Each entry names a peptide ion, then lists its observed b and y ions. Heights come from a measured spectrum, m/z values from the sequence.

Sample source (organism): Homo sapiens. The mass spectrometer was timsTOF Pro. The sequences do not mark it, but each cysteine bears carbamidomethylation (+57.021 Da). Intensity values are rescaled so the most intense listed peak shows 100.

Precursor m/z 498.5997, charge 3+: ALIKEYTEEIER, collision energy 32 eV
304.162 56 y2+
417.246 57 y3+
426.307 84 b4+
546.288 56 y4+
555.350 84 b5+
598.793 21 y9++
675.331 54 y5+
776.378 25 y6+
819.461 60 b7+
939.442 60 y7+
1068.484 100 y8+

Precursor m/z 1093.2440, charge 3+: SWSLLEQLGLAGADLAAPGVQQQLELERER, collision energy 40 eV
361.151 59 b3+
474.235 45 b4+
587.319 49 b5+
589.305 35 y4+
791.421 65 y13++
826.939 40 y14++
844.420 60 b7+
862.458 52 y15++
957.504 33 b8+
976.513 51 y17++
1012.032 84 y18++
1014.525 62 b9+
1040.543 90 y19++
1076.061 32 y20++
1161.114 72 y22++
1198.647 20 b11+
1217.656 63 y23++
1281.685 35 y24++
1346.207 100 y25++

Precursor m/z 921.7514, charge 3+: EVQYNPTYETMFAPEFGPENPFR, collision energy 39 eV
546.759 89 y9++
595.285 67 y10++
630.804 48 y11++
634.283 35 b5+
759.378 49 y6+
769.858 100 y13++
963.468 54 y8+
1189.564 6 y10+
1260.601 42 y11+

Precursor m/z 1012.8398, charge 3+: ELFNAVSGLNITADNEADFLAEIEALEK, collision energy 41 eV
389.239 66 y3+
460.277 77 y4+
575.282 8 b5+
581.821 78 y10++
589.319 64 y5+
639.335 9 y11++
674.351 85 b6+
702.403 36 y6+
739.375 55 y13++
761.383 25 b7+
796.396 64 y14++
818.404 52 b8+
831.446 45 y7+
902.483 46 y8+
931.488 51 b9+
939.952 100 y17++
1015.567 29 y9+
1045.531 42 b10+
1138.568 46 y21++
1158.615 60 b11+
1162.635 26 y10+
1259.663 42 b12+
1277.662 46 y11+
1348.699 43 y12+
1688.813 23 b16+

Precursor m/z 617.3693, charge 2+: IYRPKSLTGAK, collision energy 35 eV
376.219 100 y4+
745.436 51 b6+
801.483 52 y8+
858.520 48 b7+
959.567 52 b8+
1087.626 19 b10+

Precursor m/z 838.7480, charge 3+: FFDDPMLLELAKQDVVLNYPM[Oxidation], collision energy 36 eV
263.106 49 y2+
295.144 73 b2+
410.171 49 b3+
426.169 65 y3+
525.198 85 b4+
540.212 58 y4+
653.296 35 y5+
752.365 58 y6+
753.291 44 b6+
832.405 28 b14++
866.375 34 b7+
881.940 43 b15++
931.474 100 b16++
966.460 64 y8+
979.459 58 b8+
988.016 50 b17++
1045.037 51 b18++
1108.502 8 b9+
1126.569 52 b19++
1221.586 55 b10+

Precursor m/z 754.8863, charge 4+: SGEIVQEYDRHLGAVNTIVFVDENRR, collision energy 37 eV
331.220 80 y2+
387.187 100 b4+
394.704 86 y6++
468.238 72 y7++
486.256 17 b5+
574.315 34 y9++
742.860 98 b13++
743.357 91 b7+
766.913 94 y13++
788.401 18 y6+
795.423 85 y14++
851.965 22 y15++
884.934 92 b16++
935.458 58 b17++

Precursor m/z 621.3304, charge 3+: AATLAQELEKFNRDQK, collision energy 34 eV
717.870 35 y11++
753.389 100 y12++
794.410 45 b14++
807.411 18 y6+
809.931 56 y13++
860.455 32 y14++
895.973 36 y15++
935.506 40 y7+

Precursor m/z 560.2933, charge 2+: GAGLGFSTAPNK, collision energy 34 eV
261.156 43 y2+
358.208 45 y3+
530.293 10 y5+
617.325 46 y6+
764.394 38 y7+
821.415 100 y8+
934.499 56 y9+
991.521 15 y10+

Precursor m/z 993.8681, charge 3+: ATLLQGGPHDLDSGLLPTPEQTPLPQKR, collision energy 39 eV
286.176 100 b3+
399.260 29 b4+
527.319 56 b5+
528.325 29 y4+
641.409 55 y5+
967.568 42 y8+
1121.571 34 b22++
1170.098 51 b23++
1170.121 39 y21++
1227.143 12 y23++
1291.172 63 y24++
1347.714 79 y25++

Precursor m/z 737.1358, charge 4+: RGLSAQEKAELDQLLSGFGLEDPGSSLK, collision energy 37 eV
414.246 28 b4+
471.262 42 b9++
491.282 16 y5+
501.759 52 y10++
588.335 100 y6+
592.325 61 b11++
649.839 37 b12++
703.362 21 y7+
713.868 51 b13++
742.384 4 b7+
770.410 43 b14++
832.405 54 y8+
870.468 46 b16++
870.479 20 b8+
898.979 25 b17++
941.516 20 b9+
945.489 25 y9+
1001.024 29 b19++
1002.510 41 y10+
1206.600 36 y12+
1293.632 20 y13+
1539.812 24 b14+

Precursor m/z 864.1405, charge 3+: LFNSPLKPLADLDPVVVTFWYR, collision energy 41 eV
261.160 77 b2+
338.182 68 y2+
375.203 41 b3+
524.262 32 y3+
583.821 100 y9++
598.837 56 b11++
641.335 84 y10++
671.330 44 y4+
672.372 35 b6+
712.893 43 b13++
761.419 55 b14++
772.378 45 y5+
800.466 76 b7+
871.446 55 y6+
897.519 23 b8+
960.025 62 y16++
970.515 44 y7+
1010.603 17 b9+
1065.093 33 y18++
1069.583 51 y8+
1108.609 24 y19++
1165.631 45 y20++
1166.636 32 y9+
1196.667 59 b11+
1424.778 25 b13+

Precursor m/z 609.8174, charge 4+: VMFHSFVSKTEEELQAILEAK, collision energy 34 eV
347.193 14 y3+
460.277 28 y4+
515.244 19 b4+
573.361 32 y5+
602.276 16 b5+
644.398 100 y6+
647.318 32 b11++
687.362 11 y12++
711.840 33 b12++
749.344 14 b6+
772.456 34 y7+
776.361 31 b13++
848.412 22 b7+
896.932 23 b15++
935.444 24 b8+
1103.573 3 y19++
1145.575 3 b20++
1164.587 3 b10+
1293.630 3 b11+